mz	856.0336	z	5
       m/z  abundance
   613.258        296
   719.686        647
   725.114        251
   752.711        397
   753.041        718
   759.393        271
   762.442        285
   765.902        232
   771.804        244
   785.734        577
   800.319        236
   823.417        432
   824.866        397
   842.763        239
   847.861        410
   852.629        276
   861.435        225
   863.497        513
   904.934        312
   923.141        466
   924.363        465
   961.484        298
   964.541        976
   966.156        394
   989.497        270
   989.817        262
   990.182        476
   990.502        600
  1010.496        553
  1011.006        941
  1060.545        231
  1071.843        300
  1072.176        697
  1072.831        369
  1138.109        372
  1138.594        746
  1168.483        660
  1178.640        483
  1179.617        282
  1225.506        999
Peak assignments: 762.442 y7, 863.497 y8, 964.541 y9, 1178.640 y11, 904.934 y18^2+, 961.484 y19^2+, 1011.006 y20^2+, 1060.545 y21^2+, 765.902 b14^2+, 1010.496 b18^2+, 719.686 b19^3+, 752.711 b20^3+, 785.734 b21^3+, 823.417 b22^3+, 861.435 b24^3+, 923.141 b26^3+, 966.156 b27^3+, 989.817 b28^3+, 1071.843 b30^3+, 852.629 prec-NH3^5+, 753.041 b20^3+ iso1, 1072.176 b30^3+ iso1
Putative peptide: TFRTERPVNSAALSPNYDHVVLGGGQEAMDVTTTSTRIGK
Probability: 90%
Modifications: none
Intensity explained: 57%
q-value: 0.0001
Protein match: Eukaryotic translation initiation factor 3 subunit I (Eif3i, Q9QZD9)
Taxon: Mus musculus
Neutral mass: 4275.132 Da
Residues whose order the peaks leave open: T1-S14, P15-D18, G25-Q26, T34-K40

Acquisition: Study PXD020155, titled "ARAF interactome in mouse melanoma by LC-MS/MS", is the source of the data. The sample material stems from Mus musculus. Recorded for this sample: strain: NRAS-mutated mouse melanoma cells; material: cultured melanoma cells; medium: HAM F-12 with 10% fetal bovine serum; extract: anti-ARAF immunoprecipitation, on-bead tryptic digest. Peptides were generated by digestion with trypsin. How were the spectra acquired? On Q Exactive HF-X, using HCD.